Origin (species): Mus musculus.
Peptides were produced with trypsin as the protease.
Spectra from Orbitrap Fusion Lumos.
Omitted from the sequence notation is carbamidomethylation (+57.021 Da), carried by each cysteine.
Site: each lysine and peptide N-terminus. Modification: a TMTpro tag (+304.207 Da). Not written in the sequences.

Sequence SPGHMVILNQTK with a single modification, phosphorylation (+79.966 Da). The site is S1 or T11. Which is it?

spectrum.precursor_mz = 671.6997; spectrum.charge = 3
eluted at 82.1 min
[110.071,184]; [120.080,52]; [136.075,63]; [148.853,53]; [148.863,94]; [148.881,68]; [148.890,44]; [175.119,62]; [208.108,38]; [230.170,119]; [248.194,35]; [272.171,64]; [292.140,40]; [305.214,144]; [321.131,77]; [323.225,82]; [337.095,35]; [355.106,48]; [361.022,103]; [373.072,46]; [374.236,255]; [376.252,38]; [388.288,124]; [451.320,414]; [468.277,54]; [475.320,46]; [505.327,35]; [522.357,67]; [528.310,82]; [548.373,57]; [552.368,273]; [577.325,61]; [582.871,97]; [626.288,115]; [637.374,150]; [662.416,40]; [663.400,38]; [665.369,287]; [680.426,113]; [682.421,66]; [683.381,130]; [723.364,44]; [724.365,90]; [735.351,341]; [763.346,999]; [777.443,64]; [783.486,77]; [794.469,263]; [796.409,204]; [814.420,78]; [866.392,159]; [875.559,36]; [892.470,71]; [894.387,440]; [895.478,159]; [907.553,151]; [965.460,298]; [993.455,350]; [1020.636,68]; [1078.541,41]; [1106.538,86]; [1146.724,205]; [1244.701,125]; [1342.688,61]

ion(s): b4 at 763.346, b5 at 894.387 and b6 at 993.455 | fits: S1 | does not fit: T11. The site is S1: S[+79.9663]PGHMVILNQTK.

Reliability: 0.99
Ions assigned: 110.071 is imm(H), 292.140 is int(PGH), 305.214 is intact tag, 451.320 is y1, 528.310 is b3-H3PO4, 552.368 is y2, 626.288 is b3, 662.416 is y3-H2O, 663.400 is y3-NH3, 665.369 is b4-H3PO4, 680.426 is y3, 735.351 is a4, 763.346 is b4, 777.443 is y4-NH3, 794.469 is y4, 796.409 is b5-H3PO4, 866.392 is a5, 894.387 is b5, 895.478 is b6-H3PO4, 907.553 is y5, 965.460 is a6, 993.455 is b6, 1020.636 is y6, 1078.541 is a7, 1106.538 is b7